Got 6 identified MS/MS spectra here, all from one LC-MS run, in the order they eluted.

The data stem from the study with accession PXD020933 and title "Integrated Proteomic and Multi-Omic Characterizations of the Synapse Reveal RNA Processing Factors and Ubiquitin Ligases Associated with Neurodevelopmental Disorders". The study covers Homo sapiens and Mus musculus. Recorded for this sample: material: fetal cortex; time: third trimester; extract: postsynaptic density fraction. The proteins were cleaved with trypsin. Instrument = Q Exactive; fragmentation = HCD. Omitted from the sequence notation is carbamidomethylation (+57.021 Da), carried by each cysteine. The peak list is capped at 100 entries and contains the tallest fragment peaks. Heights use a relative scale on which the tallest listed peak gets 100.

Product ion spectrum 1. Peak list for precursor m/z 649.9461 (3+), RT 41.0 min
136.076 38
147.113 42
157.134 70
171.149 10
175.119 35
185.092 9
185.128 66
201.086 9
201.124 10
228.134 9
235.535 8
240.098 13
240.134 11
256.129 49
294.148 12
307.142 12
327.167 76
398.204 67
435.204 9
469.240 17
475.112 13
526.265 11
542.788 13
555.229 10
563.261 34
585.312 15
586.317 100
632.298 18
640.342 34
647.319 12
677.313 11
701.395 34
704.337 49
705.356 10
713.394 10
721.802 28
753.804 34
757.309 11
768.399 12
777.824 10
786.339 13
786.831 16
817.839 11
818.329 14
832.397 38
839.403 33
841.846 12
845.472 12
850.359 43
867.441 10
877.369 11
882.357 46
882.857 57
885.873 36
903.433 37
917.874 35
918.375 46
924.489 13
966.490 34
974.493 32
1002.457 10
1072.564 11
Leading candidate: LAEQAERYDDMATCM(ox)K
Probability: 95%
Not ruled out: nothing close
Precursor mass error: -0.4 ppm
Labelled peaks:
m/z 136.076: imm. Y
m/z 147.113: y1
m/z 157.134: a2
m/z 185.128: b2
m/z 294.148: y2
m/z 555.229: y4
m/z 721.802: y12-CH4SO^2
m/z 753.804: y12^2
m/z 757.309: y6
m/z 817.839: y13^2
m/z 850.359: y14-CH4SO^2
m/z 882.357: y14^2
m/z 882.857: y14^2 13C
m/z 885.873: y15-CH4SO^2
m/z 917.874: y15^2
m/z 918.375: y15^2 13C

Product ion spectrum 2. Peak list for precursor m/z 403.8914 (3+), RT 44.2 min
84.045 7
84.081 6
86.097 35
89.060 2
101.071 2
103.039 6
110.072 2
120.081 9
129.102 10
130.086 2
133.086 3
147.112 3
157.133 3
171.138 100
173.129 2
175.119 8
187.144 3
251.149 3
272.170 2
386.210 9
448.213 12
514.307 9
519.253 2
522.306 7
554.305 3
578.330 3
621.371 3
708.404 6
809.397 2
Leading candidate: LHLVDLAGSER
Probability: 85%
Not ruled out: IHLVDLAGSER, probability 5%
The I/L forms fit the peaks equally well.
Precursor mass error: +0.9 ppm
Labelled peaks for the leading candidate:
m/z 84.045: imm. E-H2O
m/z 86.097: imm. L/I
m/z 110.072: imm. H
m/z 175.119: y1
m/z 251.149: b2
m/z 448.213: y4
m/z 519.253: y5
m/z 578.330: b5

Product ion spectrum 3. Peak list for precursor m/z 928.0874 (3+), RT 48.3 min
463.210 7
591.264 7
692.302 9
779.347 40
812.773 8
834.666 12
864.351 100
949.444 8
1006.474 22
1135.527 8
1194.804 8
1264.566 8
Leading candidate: GSIQVPKYEEEEEEEGGLSTQQCR
Probability: 90%
Not ruled out: nothing close
Precursor mass error: +0.2 ppm; Protein match: Prickle-like protein 2 (PRICKLE2, Q7Z3G6); Species: Homo sapiens
Labelled peaks:
m/z 463.210: y3
m/z 591.264: y4
m/z 692.302: y5
m/z 779.347: y6
m/z 949.444: y8
m/z 1006.474: y9
m/z 1135.527: y10
m/z 1264.566: y11

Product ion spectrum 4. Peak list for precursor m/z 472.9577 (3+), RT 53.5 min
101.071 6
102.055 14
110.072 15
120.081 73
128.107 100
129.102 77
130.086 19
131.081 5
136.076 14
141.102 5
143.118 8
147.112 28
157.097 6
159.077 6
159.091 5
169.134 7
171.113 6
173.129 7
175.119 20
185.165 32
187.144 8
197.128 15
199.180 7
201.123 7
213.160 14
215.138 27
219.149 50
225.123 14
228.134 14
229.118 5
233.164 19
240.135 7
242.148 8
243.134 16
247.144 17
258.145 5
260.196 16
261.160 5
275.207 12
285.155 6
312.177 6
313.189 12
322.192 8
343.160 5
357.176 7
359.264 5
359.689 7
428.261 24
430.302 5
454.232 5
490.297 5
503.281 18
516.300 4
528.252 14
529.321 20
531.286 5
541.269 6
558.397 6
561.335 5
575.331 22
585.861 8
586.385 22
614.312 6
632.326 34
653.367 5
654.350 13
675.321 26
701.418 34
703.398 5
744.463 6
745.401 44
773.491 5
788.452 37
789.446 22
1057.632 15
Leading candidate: VFIGNLNTALVKK
Probability: 85%
Not ruled out: VFIGNLNTAIVKK, probability 15%
The I/L forms fit the peaks equally well.
Precursor mass error: +0.9 ppm
Labelled peaks for the leading candidate:
m/z 120.081: imm. F
m/z 129.102: y1-H2O
m/z 130.086: y1-NH3
m/z 147.112: y1
m/z 219.149: a2
m/z 247.144: b2
m/z 275.207: y2
m/z 285.155: int. IGN
m/z 529.321: y10^2
m/z 531.286: b5
m/z 558.397: y5
m/z 585.861: y11^2
m/z 773.491: y7
m/z 1057.632: y10

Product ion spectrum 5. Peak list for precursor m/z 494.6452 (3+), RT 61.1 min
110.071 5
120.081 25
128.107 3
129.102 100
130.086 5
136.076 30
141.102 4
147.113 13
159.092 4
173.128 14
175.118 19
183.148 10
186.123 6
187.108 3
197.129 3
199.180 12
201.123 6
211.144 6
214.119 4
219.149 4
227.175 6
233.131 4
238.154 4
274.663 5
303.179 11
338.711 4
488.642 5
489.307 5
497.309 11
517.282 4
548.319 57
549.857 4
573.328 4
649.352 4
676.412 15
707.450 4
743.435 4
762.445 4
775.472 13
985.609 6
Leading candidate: KPLIVASPKM(ox)LLR
Probability: 85%
Not ruled out: nothing close
Precursor mass error: -1.7 ppm
Labelled peaks:
m/z 175.118: y1
m/z 274.663: y4^2
m/z 338.711: y5^2
m/z 488.642: p-H2O^3
m/z 548.319: y4
m/z 676.412: y5

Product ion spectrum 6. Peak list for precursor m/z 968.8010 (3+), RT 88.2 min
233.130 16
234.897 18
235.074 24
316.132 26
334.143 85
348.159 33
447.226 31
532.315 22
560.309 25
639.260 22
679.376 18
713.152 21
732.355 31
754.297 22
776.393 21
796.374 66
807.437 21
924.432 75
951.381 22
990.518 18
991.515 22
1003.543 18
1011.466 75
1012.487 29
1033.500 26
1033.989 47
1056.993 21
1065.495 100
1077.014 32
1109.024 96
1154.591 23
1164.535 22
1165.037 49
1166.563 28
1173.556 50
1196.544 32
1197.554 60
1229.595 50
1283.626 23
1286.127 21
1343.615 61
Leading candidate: VSM(ox)ILQSPAFCEELESM(ox)IQEQFKK
Probability: 90%
Not ruled out: nothing close
Precursor mass error: +1.9 ppm
Labelled peaks:
m/z 316.132: b3-H2O
m/z 334.143: b3
m/z 348.159: int. SM(ox)I
m/z 447.226: b4
m/z 532.315: a5
m/z 560.309: b5
m/z 679.376: y5
m/z 807.437: y6
m/z 1033.500: y17-CH4SO^2
m/z 1056.993: y17-NH3^2
m/z 1065.495: y17^2
m/z 1077.014: y18-CH4SO^2
m/z 1109.024: y18^2
m/z 1154.591: y9
m/z 1164.535: y19-NH3^2
m/z 1165.037: y19-NH3^2 13C
m/z 1229.595: y20^2
m/z 1283.626: y10
m/z 1286.127: y21^2